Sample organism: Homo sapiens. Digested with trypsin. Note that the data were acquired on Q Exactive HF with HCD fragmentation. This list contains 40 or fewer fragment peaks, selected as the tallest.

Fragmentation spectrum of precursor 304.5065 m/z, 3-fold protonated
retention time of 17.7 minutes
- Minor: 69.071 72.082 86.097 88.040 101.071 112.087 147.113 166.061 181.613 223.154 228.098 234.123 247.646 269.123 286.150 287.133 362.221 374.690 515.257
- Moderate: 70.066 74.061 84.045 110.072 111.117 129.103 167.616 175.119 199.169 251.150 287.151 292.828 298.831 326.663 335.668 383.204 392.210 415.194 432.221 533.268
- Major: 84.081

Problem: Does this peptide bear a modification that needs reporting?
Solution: None to report.

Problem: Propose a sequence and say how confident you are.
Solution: KLHTQER - near certain

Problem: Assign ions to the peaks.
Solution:
74.06 → imm T
84.05 → imm E-18
84.08 → imm K-17
86.10 → imm L/I
101.07 → imm Q
110.07 → imm H
112.09 → imm R-17
175.12 → y(1)
181.61 → b(3)-17(2+)
223.15 → LH-28 internal
251.15 → LH internal
286.15 → y(2)-18
287.13 → y(2)-17
298.83 → precursor-17(3+)
326.66 → y(5)-18(2+)
335.67 → y(5)(2+)
362.22 → b(3)-17
383.20 → y(6)-18(2+)
392.21 → y(6)(2+)
415.19 → y(3)-17
432.22 → y(3)
515.26 → y(4)-18
533.27 → y(4)

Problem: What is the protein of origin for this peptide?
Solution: Splicing factor, arginine/serine-rich 19 (SCAF1, Q9H7N4), residues 1210 to 1216 (not unique: other genes encoding it, 1).